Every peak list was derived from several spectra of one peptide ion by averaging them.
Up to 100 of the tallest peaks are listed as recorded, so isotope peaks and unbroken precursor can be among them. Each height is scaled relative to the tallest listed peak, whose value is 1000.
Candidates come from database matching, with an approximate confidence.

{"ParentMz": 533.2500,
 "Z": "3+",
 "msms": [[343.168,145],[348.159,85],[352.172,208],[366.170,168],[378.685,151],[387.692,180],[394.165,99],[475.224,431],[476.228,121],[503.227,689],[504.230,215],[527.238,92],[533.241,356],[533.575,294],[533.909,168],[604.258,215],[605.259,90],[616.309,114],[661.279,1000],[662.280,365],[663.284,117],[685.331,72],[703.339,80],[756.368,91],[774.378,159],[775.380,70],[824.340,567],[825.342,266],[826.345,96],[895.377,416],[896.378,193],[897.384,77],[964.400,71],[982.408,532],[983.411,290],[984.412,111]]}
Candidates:
1. HDLHISAYGEGNER (0.99)
Molecular formula: C67H100N22O24 | Monoisotopic mass: 1596.7281 Da | Order not fixed by the main ion series: H1-L3, E10-R14
Assignments: y5 604.258 | y6 661.279 | y7 824.340 | y8 895.377 | y9 982.408 | b3 366.170 | b4 503.227 | b5 616.309 | b6 703.339 | b6^2+ 352.172 | b7 774.378 | b7^2+ 387.692 | y9-H2O 964.400 | b3-H2O 348.159 | b6-H2O 685.331 | b6-H2O^2+ 343.168 | b7-H2O 756.368 | b7-H2O^2+ 378.685 | precursor-H2O^3+ 527.238 | precursor^3+ 533.241 | b4 13C 504.230 | precursor^3+ 13C 533.575 | precursor^3+ 13C2 533.909 | y5 13C 605.259 | y6 13C 662.280 | y6 13C2 663.284 | b7 13C 775.380 | y7 13C 825.342 | y7 13C2 826.345 | y8 13C 896.378 | y8 13C2 897.384 | y9 13C 983.411 | y9 13C2 984.412

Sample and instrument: The sample was prepared from Zea mays. Peptide fragmentation: CID.